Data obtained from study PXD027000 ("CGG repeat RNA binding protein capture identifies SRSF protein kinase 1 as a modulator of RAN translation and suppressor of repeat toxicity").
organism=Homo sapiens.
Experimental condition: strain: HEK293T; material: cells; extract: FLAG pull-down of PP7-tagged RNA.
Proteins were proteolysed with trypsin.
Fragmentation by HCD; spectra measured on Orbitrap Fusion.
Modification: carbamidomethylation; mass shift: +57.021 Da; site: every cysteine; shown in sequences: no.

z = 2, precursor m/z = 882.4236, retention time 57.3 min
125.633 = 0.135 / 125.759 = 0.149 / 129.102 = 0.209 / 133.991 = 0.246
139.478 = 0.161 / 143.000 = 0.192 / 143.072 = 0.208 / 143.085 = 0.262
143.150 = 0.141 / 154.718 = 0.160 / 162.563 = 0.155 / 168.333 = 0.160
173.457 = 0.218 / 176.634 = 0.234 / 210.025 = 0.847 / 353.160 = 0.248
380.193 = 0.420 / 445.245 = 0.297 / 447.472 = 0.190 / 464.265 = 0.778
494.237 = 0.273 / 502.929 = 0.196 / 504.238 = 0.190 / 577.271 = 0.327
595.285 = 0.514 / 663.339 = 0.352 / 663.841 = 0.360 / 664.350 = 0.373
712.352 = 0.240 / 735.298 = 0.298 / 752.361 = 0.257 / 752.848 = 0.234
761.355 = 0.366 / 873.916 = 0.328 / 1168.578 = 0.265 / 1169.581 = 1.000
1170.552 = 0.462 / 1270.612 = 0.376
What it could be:
#1 ELHNTPYGTASEPSEK[Label:2H(4)] [0.85]
#2 something else [0.15]
Mods: a SILAC label on K16 | Theoretical neutral mass: 1762.8312 Da | Organism: Homo sapiens
Matched peaks:
125.633 = 0.135 = unknown / 125.759 = 0.149 = unknown / 129.102 = 0.209 = unknown / 133.991 = 0.246 = unknown
139.478 = 0.161 = unknown / 143.000 = 0.192 = unknown / 143.072 = 0.208 = unknown / 143.085 = 0.262 = unknown
143.150 = 0.141 = unknown / 154.718 = 0.160 = unknown / 162.563 = 0.155 = unknown / 168.333 = 0.160 = unknown
173.457 = 0.218 = unknown / 176.634 = 0.234 = unknown / 210.025 = 0.847 = unknown / 353.160 = 0.248 = internal HNT
380.193 = 0.420 = b3 / 445.245 = 0.297 = unknown / 447.472 = 0.190 = unknown / 464.265 = 0.778 = y4
494.237 = 0.273 = b4 / 502.929 = 0.196 = unknown / 504.238 = 0.190 = unknown / 577.271 = 0.327 = b5-H2O
595.285 = 0.514 = b5 / 663.339 = 0.352 = unknown / 663.841 = 0.360 = unknown / 664.350 = 0.373 = unknown
712.352 = 0.240 = unknown / 735.298 = 0.298 = unknown / 752.361 = 0.257 = y14-H2O²⁺ / 752.848 = 0.234 = y14-NH3²⁺
761.355 = 0.366 = y14²⁺ / 873.916 = 0.328 = prec-NH3²⁺ / 1168.578 = 0.265 = unknown / 1169.581 = 1.000 = unknown
1170.552 = 0.462 = unknown / 1270.612 = 0.376 = y12